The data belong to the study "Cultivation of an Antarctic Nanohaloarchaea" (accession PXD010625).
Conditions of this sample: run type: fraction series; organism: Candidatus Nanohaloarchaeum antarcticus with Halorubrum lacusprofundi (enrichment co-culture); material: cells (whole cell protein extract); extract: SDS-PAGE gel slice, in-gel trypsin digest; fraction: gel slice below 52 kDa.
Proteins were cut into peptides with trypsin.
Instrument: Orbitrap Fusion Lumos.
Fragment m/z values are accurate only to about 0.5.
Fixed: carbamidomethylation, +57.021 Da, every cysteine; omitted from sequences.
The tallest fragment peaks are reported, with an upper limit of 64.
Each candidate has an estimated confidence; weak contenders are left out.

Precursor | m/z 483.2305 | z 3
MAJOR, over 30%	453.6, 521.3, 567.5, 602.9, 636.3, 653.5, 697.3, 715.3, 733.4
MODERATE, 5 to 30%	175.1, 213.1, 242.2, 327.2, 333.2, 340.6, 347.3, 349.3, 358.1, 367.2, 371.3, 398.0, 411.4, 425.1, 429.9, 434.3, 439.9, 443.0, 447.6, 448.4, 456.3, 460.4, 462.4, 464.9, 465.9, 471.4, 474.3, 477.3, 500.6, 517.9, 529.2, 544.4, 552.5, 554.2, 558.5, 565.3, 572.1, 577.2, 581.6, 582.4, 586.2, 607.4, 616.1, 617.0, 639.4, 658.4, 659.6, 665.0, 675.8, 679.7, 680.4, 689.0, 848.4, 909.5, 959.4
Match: ESQRVDPDSTSAR
Estimated probability: 0.99
Also possible: nothing close
PTMs: none
Chemical formula: C56H94N20O25
Intensity explained: 40%
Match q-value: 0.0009
Order not shown by the fragments: E1-Q3, S11-A12
Fragment ions: y1 (175.1); b3-H2O (327.2); y3 (333.2); b6-H2O 2+ (349.3); y7 2+ (367.2); y4 (434.3); y9 2+ (474.3); prec-H2O 3+ (477.3); y5 (521.3); y10 2+ (552.5); b10 2+ (558.5); b5-H2O (582.4); y11-H2O 2+ (607.4); y6 (636.3); b6-H2O (697.3); b6 (715.3); y7 (733.4); y8 (848.4); b8-H2O (909.5)